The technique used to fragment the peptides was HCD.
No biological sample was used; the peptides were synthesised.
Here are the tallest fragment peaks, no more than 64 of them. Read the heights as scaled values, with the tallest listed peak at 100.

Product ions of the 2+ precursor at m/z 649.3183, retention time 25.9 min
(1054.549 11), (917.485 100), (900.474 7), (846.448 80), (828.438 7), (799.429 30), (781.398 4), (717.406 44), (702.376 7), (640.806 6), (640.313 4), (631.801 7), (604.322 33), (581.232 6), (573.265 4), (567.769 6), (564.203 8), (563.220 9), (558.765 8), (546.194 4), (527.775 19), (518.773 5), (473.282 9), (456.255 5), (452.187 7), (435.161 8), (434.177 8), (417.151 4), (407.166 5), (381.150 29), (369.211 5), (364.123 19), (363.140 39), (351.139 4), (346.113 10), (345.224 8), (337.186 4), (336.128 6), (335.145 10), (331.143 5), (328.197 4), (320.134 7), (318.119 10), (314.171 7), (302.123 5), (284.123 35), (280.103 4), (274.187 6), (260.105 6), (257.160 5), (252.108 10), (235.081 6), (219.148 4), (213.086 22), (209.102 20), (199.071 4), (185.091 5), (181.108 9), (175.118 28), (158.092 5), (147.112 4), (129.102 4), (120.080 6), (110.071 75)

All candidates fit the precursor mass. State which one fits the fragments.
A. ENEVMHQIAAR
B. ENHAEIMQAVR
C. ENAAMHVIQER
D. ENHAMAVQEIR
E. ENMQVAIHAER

B, which is ENHAEIMQAVR. Number of matched b and y ions: 3 for A, 13 for B, 3 for C, 7 for D and 3 for E.

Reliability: 0.99
Assignments:
110.071  immonium H
158.092  y1-NH3+
175.118  y1+
181.108  int HA-CO
209.102  int HA
252.108  int NH
257.160  y2-NH3+
260.105  int MQ
274.187  y2+
314.171  int AEI
328.197  y3-NH3+
331.143  int MQA
345.224  y3+
363.140  b3-H2O+
364.123  b3-NH3+
381.150  b3+
434.177  b4-H2O+
435.161  b4-NH3+
452.187  b4+
456.255  y4-NH3+
473.282  y4+
518.773  y9-H2O++
527.775  y9++
563.220  b5-H2O+
564.203  b5-NH3+
581.232  b5+
604.322  y5+
640.313  precursor-H2O++
640.806  precursor-NH3++
717.406  y6+
828.438  y7-H2O+
846.448  y7+
917.485  y8+
1054.549  y9+